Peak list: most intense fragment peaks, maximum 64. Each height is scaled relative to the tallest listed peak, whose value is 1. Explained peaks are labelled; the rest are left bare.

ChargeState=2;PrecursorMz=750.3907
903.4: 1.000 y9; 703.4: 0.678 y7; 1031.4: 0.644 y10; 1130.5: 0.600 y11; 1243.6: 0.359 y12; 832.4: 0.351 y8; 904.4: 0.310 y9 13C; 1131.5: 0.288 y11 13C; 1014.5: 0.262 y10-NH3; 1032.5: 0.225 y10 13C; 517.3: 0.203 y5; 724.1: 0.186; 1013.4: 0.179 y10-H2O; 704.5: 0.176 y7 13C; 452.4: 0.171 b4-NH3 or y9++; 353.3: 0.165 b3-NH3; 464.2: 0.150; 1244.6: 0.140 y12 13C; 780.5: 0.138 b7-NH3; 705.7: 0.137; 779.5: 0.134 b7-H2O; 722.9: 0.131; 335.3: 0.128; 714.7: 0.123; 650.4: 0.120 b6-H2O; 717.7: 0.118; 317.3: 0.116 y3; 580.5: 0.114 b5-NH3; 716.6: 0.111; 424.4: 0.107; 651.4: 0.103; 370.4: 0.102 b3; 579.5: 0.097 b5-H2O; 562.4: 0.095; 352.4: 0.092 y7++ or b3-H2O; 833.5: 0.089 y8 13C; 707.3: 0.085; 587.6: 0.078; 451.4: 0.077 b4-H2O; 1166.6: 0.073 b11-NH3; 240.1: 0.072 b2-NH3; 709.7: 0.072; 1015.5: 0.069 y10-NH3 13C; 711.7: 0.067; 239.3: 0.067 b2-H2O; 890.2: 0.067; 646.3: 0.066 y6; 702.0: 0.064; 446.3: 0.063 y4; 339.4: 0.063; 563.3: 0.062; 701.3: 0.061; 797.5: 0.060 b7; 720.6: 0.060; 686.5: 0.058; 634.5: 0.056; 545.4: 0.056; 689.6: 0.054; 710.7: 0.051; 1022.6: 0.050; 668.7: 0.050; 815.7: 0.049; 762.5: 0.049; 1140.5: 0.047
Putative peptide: QKIVQAEGEAEAAR
Match probability: 99%
PTMs: none
Cleavages seen: 10 of 13
Protein match: Prohibitin-2 (PHB2, Q2HJ97)
Residues: 223-236
Organism: Bos taurus
Precursor neutral mass: 1498.767 Da
Order not fixed by the main ion series: Q1-K2, A12-R14

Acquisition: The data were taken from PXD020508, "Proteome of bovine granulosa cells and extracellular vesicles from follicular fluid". This sample is of Bos taurus origin. Conditions of this sample: material: granulosa cells; setting: small antral follicles 3-6 mm; extract: SDS-PAGE 10 bands, in-gel trypsin digest. Enzyme used for proteolysis: trypsin. Instrument of acquisition: LTQ Orbitrap Velos. Fragments were measured at unit resolution, so match them within 0.5 m/z.